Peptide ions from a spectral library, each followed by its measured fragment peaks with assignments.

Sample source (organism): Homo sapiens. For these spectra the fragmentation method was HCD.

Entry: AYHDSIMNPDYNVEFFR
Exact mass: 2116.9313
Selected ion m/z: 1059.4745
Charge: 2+
1186.552/1000 = y9
1431.636/716 = y11
974.473/664 = y7
372.167/598 = b3
253.093/583 = internal HD
487.193/502 = b4
574.226/495 = b5
1300.596/458 = y10
1746.779/391 = y14
1631.751/343 = y13
556.215/317 = b5-H2O
354.156/307 = b3-H2O
669.300/283 = b6-H2O
340.125/279 = internal HDS
687.310/242 = b6
469.256/240 = y3
175.119/202 = y1
1544.718/181 = y12
659.315/172 = a6
818.351/139 = b7
416.156/134 = internal YHD
435.198/130
1089.498/115 = y8
932.394/112 = b8
136.076/110 = immonium Y
322.114/109 = internal HDS-H2O
1043.492/107
453.208/105 = internal HDSI
698.291/103
811.409/102 = y6
942.422/98 = y15 2+
1442.603/94
1283.575/90 = y10-NH3
584.249/88
598.299/83 = y4
181.108/82
207.113/82 = a2
301.130/81 = internal YH
490.193/81 = internal NPDY
322.187/71 = y2
546.231/71 = a5
425.215/65
641.303/65
292.104/63
1017.513/62
531.184/56
887.368/55
1169.535/55 = y9-NH3
1729.771/54
589.261/53 = internal PDYNV
1311.565/51
452.229/50 = y3-NH3
1051.477/49
328.177/48
235.082/46
305.161/44 = y2-NH3
697.370/43 = y5
1186.372/42
1072.482/41 = y8-NH3
273.135/38 = internal YH-CO
244.166/38
1883.862/36
469.184/36 = b4-H2O
794.390/34 = y6-NH3
298.140/34
1614.757/34
1728.800/34
225.098/33 = internal HD-CO
415.209/33
800.346/33 = b7-H2O
616.275/32
1431.485/32
1144.492/31
680.286/30
508.254/30
902.499/30
1444.622/29
358.209/29
503.189/29 = internal YHDS
444.152/29
459.199/29 = a4
459.257/29
658.300/29
1613.763/28
506.228/27 = internal YNVE
1414.620/27 = y11-NH3
407.204/27
529.206/26
686.297/26
718.307/26 = internal PDYNVE
158.092/26 = y1-NH3
539.190/25
799.381/25
747.319/25
558.328/24
524.248/24
120.081/24 = immonium F
1555.708/23
655.288/23
505.205/23
//
Probability: 99%